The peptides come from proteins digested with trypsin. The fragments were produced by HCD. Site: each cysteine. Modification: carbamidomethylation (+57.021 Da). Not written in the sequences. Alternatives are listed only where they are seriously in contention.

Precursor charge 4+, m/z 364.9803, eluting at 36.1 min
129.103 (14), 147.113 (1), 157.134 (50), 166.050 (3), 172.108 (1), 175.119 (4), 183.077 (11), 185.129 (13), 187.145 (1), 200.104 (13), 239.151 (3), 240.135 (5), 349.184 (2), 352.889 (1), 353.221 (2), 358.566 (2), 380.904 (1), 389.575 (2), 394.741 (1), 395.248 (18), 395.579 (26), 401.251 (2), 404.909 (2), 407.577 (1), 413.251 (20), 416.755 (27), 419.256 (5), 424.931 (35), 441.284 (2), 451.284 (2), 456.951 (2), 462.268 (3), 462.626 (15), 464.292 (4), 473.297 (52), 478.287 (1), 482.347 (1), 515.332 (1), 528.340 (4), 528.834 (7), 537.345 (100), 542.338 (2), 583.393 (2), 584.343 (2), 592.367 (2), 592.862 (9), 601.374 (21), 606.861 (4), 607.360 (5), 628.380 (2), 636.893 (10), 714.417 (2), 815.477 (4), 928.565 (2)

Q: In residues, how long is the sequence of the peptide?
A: Residues: 13.

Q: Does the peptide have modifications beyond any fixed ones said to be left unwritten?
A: No, there is none to report.

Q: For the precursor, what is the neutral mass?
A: Applying (m/z − 1.00728) × 4 yields 1455.892 Da.

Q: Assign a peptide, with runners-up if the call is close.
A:
1. ALAQKLTIRLSSR - firm

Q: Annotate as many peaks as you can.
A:
- 157.134: a2
- 172.108: internal AQ-28
- 175.119: y1
- 185.129: b2
- 200.104: internal AQ
- 349.184: y3
- 358.566: y9^3
- 401.251: y10^3
- 416.755: y7^2
- 424.931: y11^3
- 441.284: internal LAQK
- 462.268: y4
- 462.626: y12^3
- 464.292: y8-18^2
- 473.297: y8^2
- 528.340: y9-18^2
- 528.834: y9-17^2
- 537.345: y9^2
- 592.367: y10-18^2
- 592.862: y10-17^2
- 601.374: y10^2
- 628.380: y11-17^2
- 636.893: y11^2
- 815.477: y7-17
- 928.565: y8-17

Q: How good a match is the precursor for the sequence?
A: The calculated m/z is 364.9794, so the error is +2.4 ppm.